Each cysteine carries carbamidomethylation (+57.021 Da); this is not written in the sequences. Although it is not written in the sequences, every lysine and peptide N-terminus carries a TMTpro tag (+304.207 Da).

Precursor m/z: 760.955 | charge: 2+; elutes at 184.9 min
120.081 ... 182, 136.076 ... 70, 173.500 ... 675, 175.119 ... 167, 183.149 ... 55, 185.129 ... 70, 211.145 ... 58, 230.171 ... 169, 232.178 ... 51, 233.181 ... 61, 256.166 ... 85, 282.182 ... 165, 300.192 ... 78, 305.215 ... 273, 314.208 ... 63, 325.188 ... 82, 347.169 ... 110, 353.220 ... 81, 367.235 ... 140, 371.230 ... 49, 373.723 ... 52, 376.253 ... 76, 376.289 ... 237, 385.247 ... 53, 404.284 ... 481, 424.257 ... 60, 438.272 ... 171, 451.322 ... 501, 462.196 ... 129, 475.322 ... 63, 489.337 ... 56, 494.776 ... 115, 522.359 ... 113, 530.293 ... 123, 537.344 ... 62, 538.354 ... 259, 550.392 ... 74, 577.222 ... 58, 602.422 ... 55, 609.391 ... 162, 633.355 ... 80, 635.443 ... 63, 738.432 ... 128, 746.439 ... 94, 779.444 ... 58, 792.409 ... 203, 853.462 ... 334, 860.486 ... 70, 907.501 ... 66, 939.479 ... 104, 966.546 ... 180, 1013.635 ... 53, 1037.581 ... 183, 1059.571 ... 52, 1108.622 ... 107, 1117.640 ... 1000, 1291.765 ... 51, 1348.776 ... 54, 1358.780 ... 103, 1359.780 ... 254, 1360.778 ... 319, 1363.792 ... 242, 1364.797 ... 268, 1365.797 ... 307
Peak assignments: 175.12 -> y1; 779.44 -> y7; 907.50 -> y8; 1117.64 -> y10; 404.28 -> b1; 1013.64 -> b7; 376.29 -> a1; 385.25 -> internal GTLL; 136.08 -> Y immonium; 305.22 -> intact tag
Interpretation: VPLQGTLLGYR
Estimated confidence: highly likely
Modified residues: only the fixed ones
Monoisotopic mass: 1519.9047 Da
Intensity explained: 25%
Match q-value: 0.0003
Species: Mus musculus
Stretches of unproven order: P2-L3, G5-L7, L8-Y10

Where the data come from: Taxon: Mus musculus. Protein digestion was performed with trypsin. Instrument used: Orbitrap Fusion. Fragmentation used: HCD.